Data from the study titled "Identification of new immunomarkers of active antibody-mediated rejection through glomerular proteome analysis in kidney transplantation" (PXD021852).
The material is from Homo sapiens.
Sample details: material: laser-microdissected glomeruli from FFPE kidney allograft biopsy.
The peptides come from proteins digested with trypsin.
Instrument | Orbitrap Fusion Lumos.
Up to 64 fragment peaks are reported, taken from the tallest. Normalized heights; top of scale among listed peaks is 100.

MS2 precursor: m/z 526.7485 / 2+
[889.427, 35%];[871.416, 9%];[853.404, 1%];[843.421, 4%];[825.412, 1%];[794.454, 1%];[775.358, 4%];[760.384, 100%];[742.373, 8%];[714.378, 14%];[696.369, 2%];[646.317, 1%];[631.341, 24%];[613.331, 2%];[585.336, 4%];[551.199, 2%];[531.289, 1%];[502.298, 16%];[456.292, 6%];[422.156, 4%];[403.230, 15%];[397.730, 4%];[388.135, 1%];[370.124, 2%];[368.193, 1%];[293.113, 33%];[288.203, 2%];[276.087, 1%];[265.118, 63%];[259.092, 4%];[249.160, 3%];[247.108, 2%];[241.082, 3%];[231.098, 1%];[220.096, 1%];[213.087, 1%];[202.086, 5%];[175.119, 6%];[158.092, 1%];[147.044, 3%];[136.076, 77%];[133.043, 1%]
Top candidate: YEEEVS(fo)LR [probable]
Modifications: formylation on S6
Formula: C45H69N11O18
Theoretical neutral mass: 1051.4822 Da
Explained intensity: 87%
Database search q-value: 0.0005
Measured neutral mass: 1051.482 Da
Order not shown by the fragments: none
Peak labels: 136.076 -> Y immonium; 158.092 -> y1-NH3; 175.119 -> y1; 231.098 -> internal-EE-CO; 241.082 -> internal-EE-H2O; 259.092 -> internal-EE; 265.118 -> a2; 288.203 -> y2; 293.113 -> b2; 370.124 -> internal-EEE-H2O; 388.135 -> internal-EEE; 403.230 -> y3; 422.156 -> b3; 502.298 -> y4; 551.199 -> b4; 613.331 -> y5-H2O; 631.341 -> y5; 742.373 -> y6-H2O; 760.384 -> y6; 871.416 -> y7-H2O; 889.427 -> y7